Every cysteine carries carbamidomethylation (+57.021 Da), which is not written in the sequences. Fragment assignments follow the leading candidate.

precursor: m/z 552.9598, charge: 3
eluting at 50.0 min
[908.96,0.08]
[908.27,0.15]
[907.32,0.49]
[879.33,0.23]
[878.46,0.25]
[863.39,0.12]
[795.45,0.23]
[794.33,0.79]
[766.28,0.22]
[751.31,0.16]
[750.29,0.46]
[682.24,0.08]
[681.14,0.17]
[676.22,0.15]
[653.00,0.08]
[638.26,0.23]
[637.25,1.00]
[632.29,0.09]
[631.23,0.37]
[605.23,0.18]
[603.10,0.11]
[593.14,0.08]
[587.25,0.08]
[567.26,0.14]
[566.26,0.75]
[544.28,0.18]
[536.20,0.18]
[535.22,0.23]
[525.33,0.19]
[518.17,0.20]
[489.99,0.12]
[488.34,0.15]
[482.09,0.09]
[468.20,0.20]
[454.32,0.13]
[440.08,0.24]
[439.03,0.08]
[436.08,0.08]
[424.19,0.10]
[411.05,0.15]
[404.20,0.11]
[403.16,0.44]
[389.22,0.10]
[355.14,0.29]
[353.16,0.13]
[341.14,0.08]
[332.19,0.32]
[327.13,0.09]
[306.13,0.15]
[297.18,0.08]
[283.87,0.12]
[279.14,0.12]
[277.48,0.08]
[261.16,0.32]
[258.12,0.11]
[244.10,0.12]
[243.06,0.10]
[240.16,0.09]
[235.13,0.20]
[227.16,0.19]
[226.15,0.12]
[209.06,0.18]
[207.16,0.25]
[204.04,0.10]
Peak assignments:
261.16  y2 +NK
332.19  y3 +A
403.16  y4 +A
566.26  y5 +Y
637.25  y6 +A
750.29  y7 +L
863.39  y8 +L
468.20  b5
631.23  b6 +Y
794.33  b7 +Y
907.32  b8 +L
454.32  b8++
243.06  y2-H2O
244.10  y2-NH3
404.20  y4 isotope
567.26  y5 isotope
632.29  b6 isotope
638.26  y6 isotope
751.31  y7 isotope
795.45  b7 isotope
908.27  b8 isotope
Ranking:
- LPAGEYYLLAYAANK (0.99)
Elemental formula: C79H117N17O22
Theoretical neutral mass: 1655.8559 Da
Bonds covered: 9 of 14
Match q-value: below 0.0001
Protein: Minor extracellular protease Vpr (vpr, P29141)
Residues: 777-791
Species: Bacillus subtilis
Observed mass: 1655.858 Da
Order taken from the database: L1-E5, N14-K15

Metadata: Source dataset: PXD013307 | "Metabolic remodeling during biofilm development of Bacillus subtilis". Species sampled: Bacillus subtilis subsp. subtilis NCIB 3610 = ATCC 6051 = DSM 10. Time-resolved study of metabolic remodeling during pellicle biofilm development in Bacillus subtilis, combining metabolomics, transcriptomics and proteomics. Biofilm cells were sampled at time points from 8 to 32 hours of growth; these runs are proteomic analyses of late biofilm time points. Sample details: strain: NCIB 3610; material: pellicle biofilm cells; time: 32 h. Digestion of the proteins employed trypsin. The fragments were produced by HCD. Fragment m/z values are accurate only to about 0.5.